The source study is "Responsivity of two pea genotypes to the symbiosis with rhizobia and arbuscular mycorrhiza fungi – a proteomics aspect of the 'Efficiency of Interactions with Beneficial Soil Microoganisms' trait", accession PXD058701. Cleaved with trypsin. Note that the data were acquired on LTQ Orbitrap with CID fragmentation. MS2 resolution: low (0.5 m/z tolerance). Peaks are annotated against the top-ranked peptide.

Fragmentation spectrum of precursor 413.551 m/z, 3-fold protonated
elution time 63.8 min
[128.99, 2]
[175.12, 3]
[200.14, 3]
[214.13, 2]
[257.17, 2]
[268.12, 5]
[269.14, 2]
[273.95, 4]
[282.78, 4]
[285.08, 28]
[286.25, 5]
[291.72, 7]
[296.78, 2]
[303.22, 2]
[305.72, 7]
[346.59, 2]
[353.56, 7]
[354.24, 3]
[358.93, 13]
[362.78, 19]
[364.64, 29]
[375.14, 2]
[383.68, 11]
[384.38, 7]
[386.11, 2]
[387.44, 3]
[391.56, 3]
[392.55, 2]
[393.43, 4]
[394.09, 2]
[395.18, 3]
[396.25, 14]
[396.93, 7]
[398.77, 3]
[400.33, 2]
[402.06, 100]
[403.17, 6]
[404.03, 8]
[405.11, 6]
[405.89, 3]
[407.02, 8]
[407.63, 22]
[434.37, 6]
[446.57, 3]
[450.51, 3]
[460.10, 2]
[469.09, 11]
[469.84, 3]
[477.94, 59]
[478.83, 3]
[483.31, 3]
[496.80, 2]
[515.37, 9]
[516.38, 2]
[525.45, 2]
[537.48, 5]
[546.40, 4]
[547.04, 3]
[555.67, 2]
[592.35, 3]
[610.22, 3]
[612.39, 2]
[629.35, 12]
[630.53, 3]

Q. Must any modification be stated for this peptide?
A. None.

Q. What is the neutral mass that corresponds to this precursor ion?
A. The calculation (m/z − 1.00728) × 3 returns 1237.631 Da.

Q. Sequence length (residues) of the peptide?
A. It has 10 residues.

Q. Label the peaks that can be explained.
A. y1 +R (175.12); y3 +QV (402.06); y4 +I (515.37); y5 +N (629.35); y6^2 +H (383.68); y8^2 +ST (477.94); y9^3 +H (364.64); b2 +FH (285.08); b5 +STH (610.22); b6^2 +N (362.78); p-H2O^3 (407.63); y3 13C (403.17); y4 13C (516.38); y5 13C (630.53)

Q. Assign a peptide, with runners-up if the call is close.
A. FHSTHNIQVR - 0.99

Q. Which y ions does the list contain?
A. y1, y3, y4, y5, y6, y8 and y9.

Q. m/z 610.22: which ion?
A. m/z: 610.22 | Ion: b5 | Description: the first 5 residues (FHSTH), charge 1+

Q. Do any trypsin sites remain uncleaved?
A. Count: 0.

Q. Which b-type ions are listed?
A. b2, b5 and b6.